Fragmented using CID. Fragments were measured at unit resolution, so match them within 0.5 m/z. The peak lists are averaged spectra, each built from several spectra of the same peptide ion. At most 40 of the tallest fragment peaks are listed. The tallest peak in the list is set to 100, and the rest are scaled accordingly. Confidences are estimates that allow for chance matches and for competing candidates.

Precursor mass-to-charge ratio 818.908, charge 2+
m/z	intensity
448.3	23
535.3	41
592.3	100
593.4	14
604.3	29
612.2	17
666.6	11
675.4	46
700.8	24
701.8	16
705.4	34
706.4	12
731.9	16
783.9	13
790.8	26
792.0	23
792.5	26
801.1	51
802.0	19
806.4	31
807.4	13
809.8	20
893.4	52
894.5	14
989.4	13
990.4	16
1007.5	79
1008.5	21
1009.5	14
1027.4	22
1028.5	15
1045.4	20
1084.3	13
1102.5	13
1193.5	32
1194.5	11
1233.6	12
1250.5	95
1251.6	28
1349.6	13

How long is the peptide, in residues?
15 residues in total.

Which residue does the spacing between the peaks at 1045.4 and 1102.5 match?
A residue mass of 57.0, that of glycine (G), matches the observed gap of 57.1.

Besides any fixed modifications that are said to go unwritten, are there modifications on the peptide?
Modifications to report: none.

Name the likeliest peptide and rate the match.
SSIVGWNSTLGSWSR [confident, 99%]

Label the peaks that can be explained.
* 448.3 = y3
* 535.3 = y4
* 592.3 = y5
* 593.4 = y5 isotope
* 675.4 = y12 2+
* 705.4 = y6
* 706.4 = y6 isotope
* 731.9 = y13 2+
* 806.4 = y7
* 807.4 = y7 isotope
* 809.8 = parent-H2O 2+
* 893.4 = y8
* 894.5 = y8 isotope
* 1007.5 = y9
* 1008.5 = y9 isotope
* 1045.4 = b10
* 1102.5 = b11
* 1193.5 = y10
* 1194.5 = y10 isotope
* 1233.6 = y11-NH3
* 1250.5 = y11
* 1251.6 = y11 isotope
* 1349.6 = y12

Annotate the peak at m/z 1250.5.
The ion y11 accounts for m/z 1250.5: the last 11 residues (GWNSTLGSWSR), charge 1+.

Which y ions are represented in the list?
y3, y4, y5, y6, y7, y8, y9, y10, y11, y12 and y13.